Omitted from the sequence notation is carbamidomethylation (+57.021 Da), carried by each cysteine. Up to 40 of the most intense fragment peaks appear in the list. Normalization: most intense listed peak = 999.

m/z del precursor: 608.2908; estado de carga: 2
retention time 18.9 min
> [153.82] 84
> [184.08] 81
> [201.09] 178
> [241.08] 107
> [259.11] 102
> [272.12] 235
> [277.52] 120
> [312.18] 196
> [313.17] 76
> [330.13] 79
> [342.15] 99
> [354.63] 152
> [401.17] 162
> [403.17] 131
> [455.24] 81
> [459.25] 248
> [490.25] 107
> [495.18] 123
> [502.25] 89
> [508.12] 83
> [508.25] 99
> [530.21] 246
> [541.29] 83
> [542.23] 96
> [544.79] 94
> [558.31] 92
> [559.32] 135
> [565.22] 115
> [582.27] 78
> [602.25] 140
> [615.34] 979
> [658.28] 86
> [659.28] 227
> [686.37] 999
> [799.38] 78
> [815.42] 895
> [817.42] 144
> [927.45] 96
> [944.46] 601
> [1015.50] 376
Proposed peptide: (ac)-SAAEEAGVFHR (99%)
Chemical formula: C52H78N16O18; Theoretical neutral mass: 1214.5680 Da; Matched intensity: 67%; Backbone bonds with an ion: 8 of 10; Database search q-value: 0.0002; Protein: Calcineurin like phosphoesterase domain containing 1 (CPPED1, A0AC11C2M2); Residues: 2-12; Species: Ovis aries
Peak labels: b2+ 201.09, b3+ 272.12, y2+ 312.18, b4+ 401.17, y3+ 459.25, y9++ 508.25, b5+ 530.21, y4-NH3+ 541.29, y4+ 558.31, y5+ 615.34, b7+ 658.28, y6+ 686.37, y7+ 815.42, y8+ 944.46, y9+ 1015.50

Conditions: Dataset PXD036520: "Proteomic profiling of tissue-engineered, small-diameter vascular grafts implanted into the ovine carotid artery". This one is from Ovis aries. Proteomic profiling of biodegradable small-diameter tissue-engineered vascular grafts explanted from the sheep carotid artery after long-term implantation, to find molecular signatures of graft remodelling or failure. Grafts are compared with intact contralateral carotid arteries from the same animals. Enzymatic digestion was performed using trypsin. Data acquired on timsTOF Pro.